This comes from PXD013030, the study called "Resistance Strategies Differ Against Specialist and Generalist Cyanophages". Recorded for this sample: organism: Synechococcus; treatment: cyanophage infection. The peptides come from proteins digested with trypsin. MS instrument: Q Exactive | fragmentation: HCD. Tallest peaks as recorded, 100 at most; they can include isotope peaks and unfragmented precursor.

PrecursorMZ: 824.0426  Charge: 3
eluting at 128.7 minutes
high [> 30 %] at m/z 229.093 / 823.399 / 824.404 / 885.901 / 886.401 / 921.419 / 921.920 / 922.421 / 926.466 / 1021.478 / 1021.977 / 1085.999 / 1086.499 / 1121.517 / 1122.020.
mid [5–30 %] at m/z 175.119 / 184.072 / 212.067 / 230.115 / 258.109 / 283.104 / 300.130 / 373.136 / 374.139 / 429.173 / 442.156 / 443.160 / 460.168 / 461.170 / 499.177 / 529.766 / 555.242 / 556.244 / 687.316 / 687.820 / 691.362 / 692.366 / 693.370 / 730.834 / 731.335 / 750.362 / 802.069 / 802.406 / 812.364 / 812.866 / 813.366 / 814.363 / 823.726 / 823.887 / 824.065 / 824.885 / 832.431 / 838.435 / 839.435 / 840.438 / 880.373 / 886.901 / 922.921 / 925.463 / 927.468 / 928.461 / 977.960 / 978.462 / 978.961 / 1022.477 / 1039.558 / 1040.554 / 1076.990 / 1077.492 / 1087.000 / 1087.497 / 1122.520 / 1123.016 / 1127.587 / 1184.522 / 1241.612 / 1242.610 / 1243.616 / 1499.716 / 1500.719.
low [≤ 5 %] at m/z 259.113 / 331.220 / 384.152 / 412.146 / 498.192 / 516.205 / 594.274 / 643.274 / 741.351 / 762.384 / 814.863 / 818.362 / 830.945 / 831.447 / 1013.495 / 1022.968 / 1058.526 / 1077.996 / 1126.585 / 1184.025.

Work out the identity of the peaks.
mz,ion
175.119,y1
331.220,y2
832.431,y7
1058.526,y9
529.766,y9^2+
687.316,y12^2+
730.834,y13^2+
812.364,y14^2+
885.901,y15^2+
921.419,y16^2+
977.960,y17^2+
1021.478,y18^2+
1085.999,y19^2+
1121.517,y20^2+
229.093,b2
300.130,b3
429.173,b4
516.205,b5
1076.990,y19-18^2+
212.067,b2-17
283.104,b3-17
412.146,b4-17
498.192,b5-18
499.177,b5-17
818.362,precursor-17^3+
687.820,y12^2+ isotope
731.335,y13^2+ isotope
812.866,y14^2+ isotope
813.366,y14^2+ 2nd isotope
886.401,y15^2+ isotope
886.901,y15^2+ 2nd isotope
921.920,y16^2+ isotope
922.421,y16^2+ 2nd isotope
922.921,y16^2+ 3rd isotope
978.462,y17^2+ isotope
978.961,y17^2+ 2nd isotope
1021.977,y18^2+ isotope
1022.477,y18^2+ 2nd isotope
1077.492,y19-18^2+ isotope
1077.996,y19-18^2+ 2nd isotope
1086.499,y19^2+ isotope
1087.000,y19^2+ 2nd isotope
1087.497,y19^2+ 3rd isotope
1122.020,y20^2+ isotope
1122.520,y20^2+ 2nd isotope
1123.016,y20^2+ 3rd isotope

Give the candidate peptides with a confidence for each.
NNAESIAFYSGEEPEAAETERR (confident)

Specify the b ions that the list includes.
b2, b3, b4 and b5.